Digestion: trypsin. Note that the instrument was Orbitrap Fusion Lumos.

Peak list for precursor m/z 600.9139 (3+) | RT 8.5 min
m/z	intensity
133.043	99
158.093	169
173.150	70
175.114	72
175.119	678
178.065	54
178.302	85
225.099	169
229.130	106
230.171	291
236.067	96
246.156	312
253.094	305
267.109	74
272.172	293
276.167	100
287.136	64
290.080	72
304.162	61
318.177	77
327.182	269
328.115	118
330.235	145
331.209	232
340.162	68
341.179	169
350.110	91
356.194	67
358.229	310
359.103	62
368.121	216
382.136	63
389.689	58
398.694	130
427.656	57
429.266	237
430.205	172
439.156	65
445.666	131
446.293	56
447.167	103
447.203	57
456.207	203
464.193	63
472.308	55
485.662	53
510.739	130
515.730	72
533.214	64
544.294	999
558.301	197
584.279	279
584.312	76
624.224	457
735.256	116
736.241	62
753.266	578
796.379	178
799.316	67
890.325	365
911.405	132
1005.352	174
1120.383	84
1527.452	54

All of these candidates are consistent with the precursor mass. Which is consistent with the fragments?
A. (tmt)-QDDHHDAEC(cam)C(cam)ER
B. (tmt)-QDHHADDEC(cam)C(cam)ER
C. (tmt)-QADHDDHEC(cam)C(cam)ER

Candidate C: (tmt)-QADHDDHEC(cam)C(cam)ER.

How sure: 99%
Assigned peaks: 133.043 imm. C(cam); 158.093 y1-NH3; 175.119 y1; 225.099 internal-DH-CO; 230.171 whole tag; 253.094 internal-DH; 267.109 internal-HE; 287.136 y2-NH3; 290.080 internal-EC(cam); 304.162 y2; 330.235 a1; 341.179 b4^2; 358.229 b1; 368.121 internal-DHD; 382.136 internal-DHE; 389.689 b5-H2O^2; 398.694 b5^2; 429.266 b2; 439.156 internal-ADHD; 445.666 y6^2; 447.167 y3-NH3; 447.203 b6-H2O^2; 456.207 b6^2; 464.193 y3; 515.730 b7-H2O^2; 544.294 b3; 624.224 y4; 735.256 y5-H2O; 736.241 y5-NH3; 753.266 y5; 796.379 b5; 890.325 y6; 911.405 b6; 1005.352 y7; 1120.383 y8